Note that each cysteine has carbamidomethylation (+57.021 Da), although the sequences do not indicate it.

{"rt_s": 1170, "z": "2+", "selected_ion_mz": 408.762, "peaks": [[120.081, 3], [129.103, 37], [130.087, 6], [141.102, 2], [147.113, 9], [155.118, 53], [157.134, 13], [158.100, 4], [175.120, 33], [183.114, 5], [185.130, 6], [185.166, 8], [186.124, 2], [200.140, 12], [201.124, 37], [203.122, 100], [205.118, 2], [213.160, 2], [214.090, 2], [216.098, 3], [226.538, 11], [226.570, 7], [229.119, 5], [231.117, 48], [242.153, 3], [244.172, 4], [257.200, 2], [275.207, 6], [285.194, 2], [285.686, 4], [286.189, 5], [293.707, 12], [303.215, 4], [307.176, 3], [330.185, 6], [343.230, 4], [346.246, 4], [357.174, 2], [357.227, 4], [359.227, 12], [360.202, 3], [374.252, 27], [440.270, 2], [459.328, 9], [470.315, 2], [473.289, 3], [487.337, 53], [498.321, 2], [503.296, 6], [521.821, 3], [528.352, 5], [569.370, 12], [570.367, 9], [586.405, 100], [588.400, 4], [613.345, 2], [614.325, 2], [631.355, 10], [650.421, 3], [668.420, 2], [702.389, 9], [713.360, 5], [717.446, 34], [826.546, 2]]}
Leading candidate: VMVIAKR
ID confidence: 90%
Modified residues: none | Molecular formula: C36H69N11O8S | Matched intensity: 61% | Bond coverage: 6 of 6 | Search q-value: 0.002 | Protein match: Beta sliding clamp (Ferpe_1608, H9UDS4) | Taxon: Fervidobacterium pennivorans | Order taken from the database: none
Assignments:
175.120,y1 +R
303.215,y2 +K
374.252,y3 +A
487.337,y4 +I
244.172,y4 2+
586.405,y5 +V
293.707,y5 2+
717.446,y6 +M
359.227,y6 2+
231.117,b2 +VM
330.185,b3 +V
286.189,y2-NH3
357.227,y3-NH3
470.315,y4-NH3
285.194,y5-NH3 2+
203.122,a2
157.134,internal IA-CO
185.130,internal IA
185.166,internal VI-CO
200.140,internal AK
213.160,internal VI

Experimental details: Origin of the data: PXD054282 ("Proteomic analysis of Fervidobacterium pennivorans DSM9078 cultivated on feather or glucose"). Origin (species): Fervidobacterium pennivorans DSM 9078. Experimental condition: strain: DSM 9078; genome: CP003260. The peptides come from proteins digested with trypsin. The measurements were made on Orbitrap Exploris 480.